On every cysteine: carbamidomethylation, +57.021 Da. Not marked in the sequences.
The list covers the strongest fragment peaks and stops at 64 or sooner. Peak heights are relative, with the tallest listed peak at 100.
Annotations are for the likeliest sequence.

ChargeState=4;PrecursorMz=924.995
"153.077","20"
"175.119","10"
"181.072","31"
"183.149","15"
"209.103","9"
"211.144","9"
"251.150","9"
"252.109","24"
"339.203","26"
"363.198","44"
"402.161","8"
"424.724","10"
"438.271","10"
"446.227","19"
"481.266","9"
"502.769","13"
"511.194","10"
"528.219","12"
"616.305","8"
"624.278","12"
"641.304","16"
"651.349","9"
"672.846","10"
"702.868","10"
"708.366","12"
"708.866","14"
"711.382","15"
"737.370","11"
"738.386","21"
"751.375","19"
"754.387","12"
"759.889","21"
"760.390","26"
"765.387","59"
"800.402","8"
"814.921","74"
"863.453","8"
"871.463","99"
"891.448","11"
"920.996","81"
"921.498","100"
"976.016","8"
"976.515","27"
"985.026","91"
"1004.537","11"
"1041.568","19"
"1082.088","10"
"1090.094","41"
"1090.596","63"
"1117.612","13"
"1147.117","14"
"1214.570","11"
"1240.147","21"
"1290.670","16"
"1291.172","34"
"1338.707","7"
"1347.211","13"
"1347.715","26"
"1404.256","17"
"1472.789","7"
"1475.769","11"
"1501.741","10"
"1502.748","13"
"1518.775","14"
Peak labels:
175.119  y1
363.198  y3
616.305  y11++
672.846  y12++
708.366  y13++
765.387  y14++
814.921  y15++
871.463  y16++
920.996  y17++
985.026  y18++
1041.568  y19++
1090.094  y20++
1147.117  y21++
1240.147  y23++
1290.670  y24++
1347.211  y25++
181.072  b1
252.109  b2
528.219  b4
641.304  b5
754.387  b6
891.448  b7
446.227  b7++
1004.537  b8
502.769  b8++
1117.612  b9
702.868  b12++
1518.775  b13
759.889  b13++
1214.570  y11-NH3
976.016  y18-H2O++
976.515  y18-NH3++
1501.741  b13-NH3
751.375  b13-NH3++
153.077  a1
863.453  a7
183.149  int. PL-CO
211.144  int. PL
251.150  int. IH
339.203  int. PLQ
402.161  int. TGEN
438.271  int. PLQV
708.866  y13++ isotope
760.390  b13++ isotope
921.498  y17++ isotope
1090.596  y20++ isotope
1291.172  y24++ isotope
1347.715  y25++ isotope
1502.748  b13-NH3 isotope
Call: (carb)-HAFEIIHLLTGENPLQVLVNAIINSGPREDSTR
Certainty: confident
Mods: carbamylation on the N-terminus
Backbone bonds with an ion: 22 of 32
Protein: Small ribosomal subunit protein uS7 (RPS5, P46782)
Organism: Homo sapiens
Neutral mass: 3695.951 Da
Residues the ladder does not order: F3-E4, G11-E12, I23-D30, S31-T32

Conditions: Derived from Homo sapiens. Recorded for this sample: clinical group: histologically normal; time: adult; material: natural killer cells; extract: basic reversed-phase peptide fractionation; method: basic reversed-phase fractionation, LTQ Orbitrap Elite; fraction: 21. Protease for the digest: trypsin. The fragments were produced by HCD.